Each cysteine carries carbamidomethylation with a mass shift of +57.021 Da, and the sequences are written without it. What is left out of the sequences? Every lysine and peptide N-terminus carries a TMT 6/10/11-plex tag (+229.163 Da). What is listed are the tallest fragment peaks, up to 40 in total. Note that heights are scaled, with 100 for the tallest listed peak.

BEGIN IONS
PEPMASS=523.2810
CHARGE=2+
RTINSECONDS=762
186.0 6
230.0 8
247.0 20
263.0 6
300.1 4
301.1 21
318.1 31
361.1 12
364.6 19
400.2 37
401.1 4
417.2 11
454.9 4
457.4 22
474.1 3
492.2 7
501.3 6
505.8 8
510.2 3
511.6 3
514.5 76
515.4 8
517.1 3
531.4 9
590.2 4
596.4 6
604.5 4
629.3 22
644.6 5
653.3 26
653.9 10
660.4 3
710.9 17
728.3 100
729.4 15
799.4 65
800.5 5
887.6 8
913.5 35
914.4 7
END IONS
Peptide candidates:
1. VDGGAVANN (confidence 99%)
Modifications: only the fixed ones; Chemical formula: C40[13C]4H73N12[15N]O16; Calculated mass: 1044.5403 Da; From protein: Glycerol kinase (glpK, P0A6F4); Protein positions: 409-417; Termini: one end was not made by the enzyme
Peak annotations:
y2-NH3	230.0
y2	247.0
y3-H2O	300.1
y3-NH3 or a1	301.1
y3	318.1
y4-NH3	400.2
y4-NH3 iso1	401.1
y4	417.2
b3	501.3
p-H2O(2+)	514.5
b5	629.3
b6	728.3
b6 iso1	729.4
b7	799.4
b7 iso1	800.5
b8	913.5
b8 iso1	914.4

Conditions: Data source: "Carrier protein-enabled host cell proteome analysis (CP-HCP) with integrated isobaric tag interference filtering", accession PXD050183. Taxonomy: Escherichia coli. Conditions of this sample: strain: DH5-alpha; material: cell lysate digest; medium: LB broth. The proteins were cleaved with trypsin. Tandem mass spectra were obtained on Orbitrap Fusion by means of CID fragmentation. The fragment scans are low resolution (about ±0.5 m/z).